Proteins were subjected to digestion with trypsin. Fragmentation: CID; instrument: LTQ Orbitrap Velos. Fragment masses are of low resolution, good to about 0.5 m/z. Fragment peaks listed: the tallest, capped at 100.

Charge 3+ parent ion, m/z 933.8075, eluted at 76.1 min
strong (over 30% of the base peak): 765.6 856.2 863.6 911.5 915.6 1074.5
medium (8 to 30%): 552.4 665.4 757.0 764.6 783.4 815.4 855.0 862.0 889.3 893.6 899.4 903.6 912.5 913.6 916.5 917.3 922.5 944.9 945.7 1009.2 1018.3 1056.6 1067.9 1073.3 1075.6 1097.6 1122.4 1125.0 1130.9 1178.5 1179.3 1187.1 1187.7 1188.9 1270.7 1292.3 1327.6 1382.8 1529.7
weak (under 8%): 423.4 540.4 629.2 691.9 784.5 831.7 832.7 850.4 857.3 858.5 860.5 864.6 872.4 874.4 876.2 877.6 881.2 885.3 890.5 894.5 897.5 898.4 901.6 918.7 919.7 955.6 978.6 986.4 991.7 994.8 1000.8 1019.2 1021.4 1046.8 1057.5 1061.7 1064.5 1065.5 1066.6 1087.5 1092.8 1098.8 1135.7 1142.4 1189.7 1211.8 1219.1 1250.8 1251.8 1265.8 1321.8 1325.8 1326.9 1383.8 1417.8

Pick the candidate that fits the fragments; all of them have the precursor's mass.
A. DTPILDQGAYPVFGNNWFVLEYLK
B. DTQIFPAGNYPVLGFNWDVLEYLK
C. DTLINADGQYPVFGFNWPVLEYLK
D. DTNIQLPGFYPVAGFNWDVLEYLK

A, DTPILDQGAYPVFGNNWFVLEYLK. Counting the matched b and y ions gives 25 for A, 12 for B, 12 for C and 13 for D.

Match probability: 0.99
Labelled peaks:
ion	m/z
y3	423.4
b5	540.4
y4	552.4
y5	665.4
y11++	691.9
y6	764.6
y12++	765.6
b7	783.4
b7 isotope	784.5
y13++	815.4
y14++	863.6
y7-H2O	893.6
b9 or y7	911.5
b17++ or y15++	944.9
y17++	1009.2
b10-H2O	1056.6
b19++	1067.9
y18++	1073.3
b10	1074.5
b10 isotope	1075.6
y8	1097.6
y8 isotope	1098.8
b20++	1125.0
y19++	1130.9
y20++	1187.1
y9	1211.8
b12	1270.7
y22++	1292.3
y10	1325.8
b23++	1327.6
y11	1382.8
y11 isotope	1383.8
b13	1417.8
y12	1529.7